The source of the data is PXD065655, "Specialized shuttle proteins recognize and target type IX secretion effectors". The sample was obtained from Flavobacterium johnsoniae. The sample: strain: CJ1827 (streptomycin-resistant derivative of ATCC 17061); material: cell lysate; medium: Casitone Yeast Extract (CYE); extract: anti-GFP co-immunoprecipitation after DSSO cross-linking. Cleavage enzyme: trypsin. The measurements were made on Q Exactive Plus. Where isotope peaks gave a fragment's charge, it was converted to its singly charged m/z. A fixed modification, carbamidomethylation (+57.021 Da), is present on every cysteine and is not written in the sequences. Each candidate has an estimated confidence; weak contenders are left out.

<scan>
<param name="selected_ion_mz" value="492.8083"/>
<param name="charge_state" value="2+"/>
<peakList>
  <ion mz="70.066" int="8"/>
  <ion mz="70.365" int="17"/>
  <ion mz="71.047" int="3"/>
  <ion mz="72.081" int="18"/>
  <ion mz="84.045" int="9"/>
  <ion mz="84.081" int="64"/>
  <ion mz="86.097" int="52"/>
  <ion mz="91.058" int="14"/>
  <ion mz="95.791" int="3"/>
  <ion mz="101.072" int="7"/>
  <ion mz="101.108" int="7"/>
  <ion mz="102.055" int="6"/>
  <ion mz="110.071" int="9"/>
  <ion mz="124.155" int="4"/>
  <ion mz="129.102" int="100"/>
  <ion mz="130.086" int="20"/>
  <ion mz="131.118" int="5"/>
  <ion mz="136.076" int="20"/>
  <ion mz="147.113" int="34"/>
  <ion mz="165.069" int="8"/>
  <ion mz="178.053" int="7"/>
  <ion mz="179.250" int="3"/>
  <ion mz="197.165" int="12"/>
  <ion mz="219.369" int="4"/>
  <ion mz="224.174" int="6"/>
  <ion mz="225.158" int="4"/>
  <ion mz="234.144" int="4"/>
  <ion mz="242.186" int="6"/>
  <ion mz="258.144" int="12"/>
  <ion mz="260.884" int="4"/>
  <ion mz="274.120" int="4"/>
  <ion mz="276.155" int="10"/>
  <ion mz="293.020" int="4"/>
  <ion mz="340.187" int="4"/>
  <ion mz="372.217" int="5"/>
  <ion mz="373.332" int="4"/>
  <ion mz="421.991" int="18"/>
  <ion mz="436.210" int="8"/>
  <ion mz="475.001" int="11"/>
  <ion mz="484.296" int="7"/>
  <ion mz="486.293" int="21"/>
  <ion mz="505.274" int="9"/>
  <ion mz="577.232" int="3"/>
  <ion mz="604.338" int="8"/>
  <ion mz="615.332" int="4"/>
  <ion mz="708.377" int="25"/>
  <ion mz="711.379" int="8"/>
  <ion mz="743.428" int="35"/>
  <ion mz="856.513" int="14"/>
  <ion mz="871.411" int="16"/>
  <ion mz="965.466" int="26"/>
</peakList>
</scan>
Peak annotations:
70.066 immonium P
84.045 immonium E-H2O
84.081 immonium K-NH3
86.097 immonium L/I
101.108 a1
102.055 immonium E
129.102 y1-H2O
130.086 y1-NH3
147.113 y1
224.174 b2-H2O
225.158 b2-NH3
242.186 b2
258.144 y2-H2O
276.155 y2
340.187 internal-EPI
372.217 y6++
484.296 precursor-NH3++
486.293 y4
615.332 y5
743.428 y6
856.513 y7
Top hit: KIKEPIEK [99%]
Cleavages seen: 6 of 7
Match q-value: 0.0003
Measured neutral mass: 983.602 Da